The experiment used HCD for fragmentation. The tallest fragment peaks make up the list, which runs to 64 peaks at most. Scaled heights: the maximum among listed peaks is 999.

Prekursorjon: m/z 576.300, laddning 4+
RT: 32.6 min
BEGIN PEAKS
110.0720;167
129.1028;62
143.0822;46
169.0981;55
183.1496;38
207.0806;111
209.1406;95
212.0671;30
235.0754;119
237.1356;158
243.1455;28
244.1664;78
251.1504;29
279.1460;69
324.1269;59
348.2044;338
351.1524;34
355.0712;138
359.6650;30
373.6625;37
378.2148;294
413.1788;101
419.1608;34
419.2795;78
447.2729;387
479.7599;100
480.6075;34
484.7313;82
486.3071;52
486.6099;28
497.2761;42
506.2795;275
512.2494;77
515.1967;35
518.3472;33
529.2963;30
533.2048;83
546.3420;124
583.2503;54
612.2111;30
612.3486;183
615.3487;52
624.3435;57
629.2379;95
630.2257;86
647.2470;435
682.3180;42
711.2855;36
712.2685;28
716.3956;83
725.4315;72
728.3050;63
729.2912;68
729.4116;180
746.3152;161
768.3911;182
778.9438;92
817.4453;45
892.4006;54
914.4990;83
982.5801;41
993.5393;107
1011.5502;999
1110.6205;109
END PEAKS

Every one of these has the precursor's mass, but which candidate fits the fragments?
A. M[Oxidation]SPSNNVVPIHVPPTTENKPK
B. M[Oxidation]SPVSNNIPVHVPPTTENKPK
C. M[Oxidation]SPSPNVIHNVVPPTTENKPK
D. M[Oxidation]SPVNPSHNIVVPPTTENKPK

M[Oxidation]SPSNNVVPIHVPPTTENKPK, candidate A. Matched b and y ions per candidate: 18 for A, 13 for B, 11 for C and 10 for D.

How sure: good, 90%
Annotated peaks: 1011.5502 -> y9+ | 647.2470 -> b6+ | 447.2729 -> VPIH internal | 348.2044 -> PIH internal | 506.2795 -> y9++ | 729.4116 -> y13++ | 110.0720 -> imm H | 746.3152 -> b7+ | 237.1356 -> HV internal | 235.0754 -> b2+ | 207.0806 -> a2+ | 1110.6205 -> y10+ | 993.5393 -> y9-H2O+ | 413.1788 -> PSNN internal | 629.2379 -> b6-H2O+ | 209.1406 -> HV-CO internal | 778.9438 -> y14++ | 630.2257 -> b6-NH3+ | 716.3956 -> y6+ | 914.4990 -> y8+ | 533.2048 -> b5+ | 244.1664 -> y2+ | 512.2494 -> PSNNV internal | 729.2912 -> b7-NH3+ | 728.3050 -> b7-H2O+ | 129.1028 -> y1-H2O+ | 624.3435 -> y11++ | 583.2503 -> b6-CH4SO+ | 615.3487 -> y5+ | 486.3071 -> y4+ | 817.4453 -> y7+ | 682.3180 -> b7-CH4SO+ | 497.2761 -> y9-H2O++ | 515.1967 -> b5-H2O+ | 419.1608 -> b4+ | 251.1504 -> IH internal | 486.6099 -> y13+++ | 243.1455 -> NK internal